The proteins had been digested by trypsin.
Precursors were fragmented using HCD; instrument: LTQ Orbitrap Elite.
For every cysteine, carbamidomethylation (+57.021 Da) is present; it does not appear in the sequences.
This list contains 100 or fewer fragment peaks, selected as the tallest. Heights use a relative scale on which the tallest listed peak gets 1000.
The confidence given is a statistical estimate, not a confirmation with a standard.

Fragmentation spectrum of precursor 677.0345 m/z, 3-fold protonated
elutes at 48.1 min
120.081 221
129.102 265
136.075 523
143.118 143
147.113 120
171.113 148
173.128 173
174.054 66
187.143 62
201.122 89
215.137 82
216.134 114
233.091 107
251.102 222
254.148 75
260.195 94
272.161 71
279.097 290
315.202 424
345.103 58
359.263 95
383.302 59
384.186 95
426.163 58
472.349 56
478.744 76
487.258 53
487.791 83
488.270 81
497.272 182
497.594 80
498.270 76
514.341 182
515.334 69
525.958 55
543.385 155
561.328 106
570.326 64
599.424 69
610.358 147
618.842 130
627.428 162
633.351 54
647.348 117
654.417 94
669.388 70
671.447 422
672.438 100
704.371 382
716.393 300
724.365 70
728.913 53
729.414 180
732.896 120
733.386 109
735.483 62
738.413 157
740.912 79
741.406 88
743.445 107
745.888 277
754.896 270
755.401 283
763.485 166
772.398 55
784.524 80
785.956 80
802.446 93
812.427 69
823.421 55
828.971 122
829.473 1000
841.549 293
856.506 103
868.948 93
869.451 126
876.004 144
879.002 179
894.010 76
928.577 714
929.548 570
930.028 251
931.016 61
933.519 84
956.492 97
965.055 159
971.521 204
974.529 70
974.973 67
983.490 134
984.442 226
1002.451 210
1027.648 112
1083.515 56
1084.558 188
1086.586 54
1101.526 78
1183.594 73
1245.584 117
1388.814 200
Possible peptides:
- YDFSKPYTVSGIQALVLK 99%
Calculated monoisotopic mass: 2028.0932 Da
Matched intensity: 32%
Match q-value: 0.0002
Residues the ladder does not order: S4-K5, P6-T8
Interpreted peaks: y1 at 147.113, y2 at 260.195, y3 at 359.263, y4 at 472.349, y5 at 543.385, y6 at 671.447, y7 at 784.524, y8 at 841.549, y9 at 928.577, y10 at 1027.648, y13 at 1388.814, y16^2+ at 876.004, y17^2+ at 933.519, b2 at 279.097, b3 at 426.163, b8 at 1002.451, b9 at 1101.526, b11 at 1245.584, y1-H2O at 129.102, y6-NH3 at 654.417, b8-H2O at 984.442, b9-H2O at 1083.515, a2 at 251.102, Imm-F at 120.081, Imm-Y at 136.075